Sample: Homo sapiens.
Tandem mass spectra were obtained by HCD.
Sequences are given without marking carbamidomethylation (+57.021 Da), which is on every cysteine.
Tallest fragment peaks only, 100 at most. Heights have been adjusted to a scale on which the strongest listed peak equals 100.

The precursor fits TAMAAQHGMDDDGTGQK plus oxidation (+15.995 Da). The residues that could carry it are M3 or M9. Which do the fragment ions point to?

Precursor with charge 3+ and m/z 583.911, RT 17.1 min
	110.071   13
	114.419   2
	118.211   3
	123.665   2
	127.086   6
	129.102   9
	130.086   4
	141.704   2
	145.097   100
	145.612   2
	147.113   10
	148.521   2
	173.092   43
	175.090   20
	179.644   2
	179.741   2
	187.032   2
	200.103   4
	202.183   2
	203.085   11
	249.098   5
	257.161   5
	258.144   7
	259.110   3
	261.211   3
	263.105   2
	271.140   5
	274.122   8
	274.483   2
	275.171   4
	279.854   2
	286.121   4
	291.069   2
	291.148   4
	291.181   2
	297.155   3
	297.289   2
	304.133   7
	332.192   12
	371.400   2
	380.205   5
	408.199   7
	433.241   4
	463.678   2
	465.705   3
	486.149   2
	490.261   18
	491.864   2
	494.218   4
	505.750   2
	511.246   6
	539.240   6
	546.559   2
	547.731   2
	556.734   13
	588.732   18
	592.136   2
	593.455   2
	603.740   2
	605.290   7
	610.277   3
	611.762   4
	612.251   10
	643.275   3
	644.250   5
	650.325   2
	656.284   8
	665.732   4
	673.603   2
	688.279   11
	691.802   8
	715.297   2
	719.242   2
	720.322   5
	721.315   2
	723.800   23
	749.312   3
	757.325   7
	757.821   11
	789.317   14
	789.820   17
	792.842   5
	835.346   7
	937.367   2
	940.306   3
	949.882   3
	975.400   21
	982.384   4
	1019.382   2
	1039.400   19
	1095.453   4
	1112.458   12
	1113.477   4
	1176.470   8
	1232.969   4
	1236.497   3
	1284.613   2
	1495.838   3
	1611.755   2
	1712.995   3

y_11(2+) at 588.732, y_14(2+) at 723.800 and y_10 at 1039.400: consistent with M9, not with M3. M9 carries the modification: TAMAAQHGM[Oxidation]DDDGTGQK.

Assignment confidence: high, 99%
Peak assignments:
110.07 → imm(H)
129.10 → y_1-H2O
130.09 → y_1-NH3
145.10 → a_2
147.11 → y_1
173.09 → b_2
175.09 → AM-CO internal
200.10 → AQ internal
203.09 → AM internal
257.16 → y_2-H2O
258.14 → y_2-NH3
271.14 → AAQ internal
274.12 → AMA internal
275.17 → y_2
286.12 → b_3-H2O
304.13 → b_3
332.19 → y_3
408.20 → AAQH internal
433.24 → y_4
490.26 → y_5
556.73 → y_11-CH4SO(2+)
588.73 → y_11(2+)
605.29 → y_6
644.25 → y_12-NH3(2+)
656.28 → y_13-CH4SO(2+)
688.28 → y_13(2+)
691.80 → y_14-CH4SO(2+)
715.30 → y_14-NH3(2+)
720.32 → y_7
723.80 → y_14(2+)
757.33 → y_15-CH4SO(2+)
757.82 → y_15-CH4SO(2+) iso1
789.32 → y_15(2+)
789.82 → y_15(2+) iso1
835.35 → y_8
975.40 → y_10-CH4SO
982.38 → y_9
1039.40 → y_10
1112.46 → y_11-CH4SO
1176.47 → y_11